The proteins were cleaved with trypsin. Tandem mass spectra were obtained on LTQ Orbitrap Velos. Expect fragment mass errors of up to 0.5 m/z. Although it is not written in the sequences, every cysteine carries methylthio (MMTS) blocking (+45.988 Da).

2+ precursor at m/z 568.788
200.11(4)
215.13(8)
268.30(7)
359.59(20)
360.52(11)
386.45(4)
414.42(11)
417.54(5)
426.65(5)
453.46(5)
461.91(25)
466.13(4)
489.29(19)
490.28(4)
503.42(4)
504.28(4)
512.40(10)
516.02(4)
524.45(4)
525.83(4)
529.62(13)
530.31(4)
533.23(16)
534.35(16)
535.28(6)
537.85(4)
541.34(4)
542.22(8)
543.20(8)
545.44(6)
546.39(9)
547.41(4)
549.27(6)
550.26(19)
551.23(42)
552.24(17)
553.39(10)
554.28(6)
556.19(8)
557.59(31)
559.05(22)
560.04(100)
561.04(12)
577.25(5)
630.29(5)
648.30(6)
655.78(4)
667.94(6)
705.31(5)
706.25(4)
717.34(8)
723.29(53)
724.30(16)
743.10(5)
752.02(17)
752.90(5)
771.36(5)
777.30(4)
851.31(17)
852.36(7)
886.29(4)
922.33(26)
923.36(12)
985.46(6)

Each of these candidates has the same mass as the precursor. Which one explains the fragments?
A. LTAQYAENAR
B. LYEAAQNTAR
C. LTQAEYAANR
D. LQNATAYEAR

A, which is LTAQYAENAR. b and y ion matches: 14 for A, 1 for B, 10 for C and 2 for D.

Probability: 99%
Peak annotations:
mz,ion
215.13,b2
414.42,b4
461.91,y8^2
489.29,y4
490.28,y4 13C
512.40,y9^2
542.22,y5-H2O
543.20,y5-NH3
549.27,a5
577.25,b5
630.29,b6-H2O
648.30,b6
705.31,y6-H2O
723.29,y6
724.30,y6 13C
777.30,b7
851.31,y7
852.36,y7 13C
922.33,y8
923.36,y8 13C